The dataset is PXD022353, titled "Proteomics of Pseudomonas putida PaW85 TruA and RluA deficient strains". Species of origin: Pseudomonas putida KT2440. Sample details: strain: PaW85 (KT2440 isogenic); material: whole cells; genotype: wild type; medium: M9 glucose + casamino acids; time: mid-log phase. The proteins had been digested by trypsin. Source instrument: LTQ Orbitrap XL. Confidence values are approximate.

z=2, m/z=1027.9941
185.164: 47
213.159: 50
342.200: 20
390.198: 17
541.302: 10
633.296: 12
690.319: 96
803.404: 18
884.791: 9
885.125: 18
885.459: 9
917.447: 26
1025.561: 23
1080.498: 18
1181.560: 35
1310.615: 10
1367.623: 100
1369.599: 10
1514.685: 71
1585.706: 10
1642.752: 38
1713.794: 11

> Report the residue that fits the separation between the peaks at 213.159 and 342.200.
For a gap of 129.041, the match is glutamate (E), with residue mass 129.043.

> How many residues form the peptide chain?
The peptide is 19 residues long.

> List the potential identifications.
* VLEAGAFGETYNIGGWNEK (confident)

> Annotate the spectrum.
[(1367.623, "y12"), (690.319, "y6"), (1514.685, "y13"), (213.159, "b2"), (185.164, "a2"), (1642.752, "y15"), (1181.560, "y10"), (917.447, "y8"), (342.200, "b3"), (803.404, "y7"), (1080.498, "y9"), (390.198, "y3"), (633.296, "y5"), (1713.794, "y16"), (1585.706, "y14"), (1310.615, "y11"), (541.302, "b6")]

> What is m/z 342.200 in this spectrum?
m/z 342.200, ion b3, the first 3 residues (VLE), charge 1+.